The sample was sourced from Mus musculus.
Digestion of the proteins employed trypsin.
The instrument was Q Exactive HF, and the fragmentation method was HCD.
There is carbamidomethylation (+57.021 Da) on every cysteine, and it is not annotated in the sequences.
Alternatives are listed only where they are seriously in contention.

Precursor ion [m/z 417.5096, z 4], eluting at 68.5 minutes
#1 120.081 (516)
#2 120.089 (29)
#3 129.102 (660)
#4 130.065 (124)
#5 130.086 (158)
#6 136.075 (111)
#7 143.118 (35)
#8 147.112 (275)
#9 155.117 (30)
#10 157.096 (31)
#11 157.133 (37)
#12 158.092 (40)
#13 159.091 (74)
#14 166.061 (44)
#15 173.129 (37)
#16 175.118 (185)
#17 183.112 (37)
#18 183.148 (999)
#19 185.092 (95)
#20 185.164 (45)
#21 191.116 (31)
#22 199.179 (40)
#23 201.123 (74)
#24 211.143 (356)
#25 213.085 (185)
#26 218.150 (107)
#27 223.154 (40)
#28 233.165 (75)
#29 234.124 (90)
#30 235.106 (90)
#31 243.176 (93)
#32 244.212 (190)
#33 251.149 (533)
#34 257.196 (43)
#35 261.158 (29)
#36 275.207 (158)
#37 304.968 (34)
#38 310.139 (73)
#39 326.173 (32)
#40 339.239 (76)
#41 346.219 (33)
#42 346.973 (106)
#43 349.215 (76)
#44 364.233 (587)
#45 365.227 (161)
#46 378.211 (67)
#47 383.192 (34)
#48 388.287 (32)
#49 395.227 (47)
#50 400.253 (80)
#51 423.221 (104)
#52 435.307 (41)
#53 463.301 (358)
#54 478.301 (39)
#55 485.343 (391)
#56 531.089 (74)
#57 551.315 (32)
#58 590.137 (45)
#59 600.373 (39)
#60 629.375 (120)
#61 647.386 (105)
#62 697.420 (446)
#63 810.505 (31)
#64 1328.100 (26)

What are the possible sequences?
LHLVPSLPLPDPIKK (prob. 99%)

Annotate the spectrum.
129.102,y1-H2O
364.233,b3
251.149,b2
697.420,y6
485.343,y4
463.301,b4
147.112,y1
275.207,y2
130.086,y1-NH3
629.375,b6-H2O
647.386,b6
423.221,int. PLPD
243.176,y4++
349.215,y6++
339.239,int. PIK
310.139,int. PDP
395.227,int. PSLP
257.196,y2-H2O
435.307,a4
223.154,a2
600.373,y5
346.219,b3-H2O
551.315,int. PDPIK
326.173,int. LPD
388.287,y3
810.505,y7

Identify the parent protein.
Ankyrin repeat and SOCS box protein 1 (Asb1, Q9WV74), residues 317 to 331.

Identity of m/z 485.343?
The ion at m/z 485.343 is y4, corresponding to the last 4 residues (PIKK), charge 1+.

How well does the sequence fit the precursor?
From the calculated m/z, 417.5118, an error of -5.3 ppm follows.